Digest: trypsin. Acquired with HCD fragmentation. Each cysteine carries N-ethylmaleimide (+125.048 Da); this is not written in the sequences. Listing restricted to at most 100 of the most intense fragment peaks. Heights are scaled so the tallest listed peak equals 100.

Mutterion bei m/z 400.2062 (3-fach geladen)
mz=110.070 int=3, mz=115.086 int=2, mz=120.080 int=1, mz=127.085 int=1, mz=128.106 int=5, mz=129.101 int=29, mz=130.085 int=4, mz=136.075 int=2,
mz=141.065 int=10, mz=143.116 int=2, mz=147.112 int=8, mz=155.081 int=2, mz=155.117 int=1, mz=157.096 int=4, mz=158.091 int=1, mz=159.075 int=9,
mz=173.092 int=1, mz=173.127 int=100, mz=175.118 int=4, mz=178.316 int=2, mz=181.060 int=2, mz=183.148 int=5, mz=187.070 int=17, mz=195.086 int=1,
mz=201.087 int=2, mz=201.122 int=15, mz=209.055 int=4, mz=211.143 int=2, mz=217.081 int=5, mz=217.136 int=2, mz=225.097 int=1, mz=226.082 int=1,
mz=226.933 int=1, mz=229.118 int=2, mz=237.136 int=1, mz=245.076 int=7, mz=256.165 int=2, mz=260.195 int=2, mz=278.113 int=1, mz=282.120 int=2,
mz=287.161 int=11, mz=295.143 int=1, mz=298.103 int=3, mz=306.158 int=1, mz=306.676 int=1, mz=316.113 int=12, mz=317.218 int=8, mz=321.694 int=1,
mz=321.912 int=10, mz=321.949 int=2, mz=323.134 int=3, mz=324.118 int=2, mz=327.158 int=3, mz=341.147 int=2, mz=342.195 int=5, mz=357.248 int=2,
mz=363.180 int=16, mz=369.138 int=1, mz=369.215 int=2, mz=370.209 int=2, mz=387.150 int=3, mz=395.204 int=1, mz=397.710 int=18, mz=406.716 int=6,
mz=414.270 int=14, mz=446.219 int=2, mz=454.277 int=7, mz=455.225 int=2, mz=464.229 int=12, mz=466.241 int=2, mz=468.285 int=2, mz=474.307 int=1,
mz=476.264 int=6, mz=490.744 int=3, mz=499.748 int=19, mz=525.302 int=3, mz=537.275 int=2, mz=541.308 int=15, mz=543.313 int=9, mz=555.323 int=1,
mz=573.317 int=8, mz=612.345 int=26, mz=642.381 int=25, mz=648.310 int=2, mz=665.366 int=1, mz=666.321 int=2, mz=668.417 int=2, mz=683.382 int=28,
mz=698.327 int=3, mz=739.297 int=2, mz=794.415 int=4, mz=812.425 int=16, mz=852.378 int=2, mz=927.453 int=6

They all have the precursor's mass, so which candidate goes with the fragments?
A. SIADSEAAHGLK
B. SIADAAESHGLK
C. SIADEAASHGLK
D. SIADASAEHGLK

Candidate C. The number of matched b and y ions is 10 for A, 11 for B, 15 for C and 10 for D.

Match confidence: 99%
Peaks accounted for:
m/z 147.112: y1
m/z 260.195: y2
m/z 317.218: y3
m/z 454.277: y4
m/z 541.308: y5
m/z 612.345: y6
m/z 306.676: y6²⁺
m/z 683.382: y7
m/z 342.195: y7²⁺
m/z 812.425: y8
m/z 406.716: y8²⁺
m/z 927.453: y9
m/z 464.229: y9²⁺
m/z 499.748: y10²⁺
m/z 201.122: b2
m/z 129.101: y1-H2O
m/z 130.085: y1-NH3
m/z 665.366: y7-H2O
m/z 794.415: y8-H2O
m/z 397.710: y8-H2O²⁺
m/z 455.225: y9-H2O²⁺
m/z 490.744: y10-H2O²⁺
m/z 173.127: a2
m/z 141.065: AS-H2O internal
m/z 159.075: AS internal
m/z 173.092: EA-CO internal
m/z 187.070: AD internal
m/z 195.086: HG internal
m/z 201.087: EA internal
m/z 217.081: DE-CO internal
m/z 225.097: SH internal
m/z 245.076: DE internal
m/z 282.120: SHG internal
m/z 298.103: ADE-H2O internal
m/z 316.113: ADE internal
m/z 387.150: ADEA internal
m/z 395.204: SHGL internal
m/z 110.070: imm H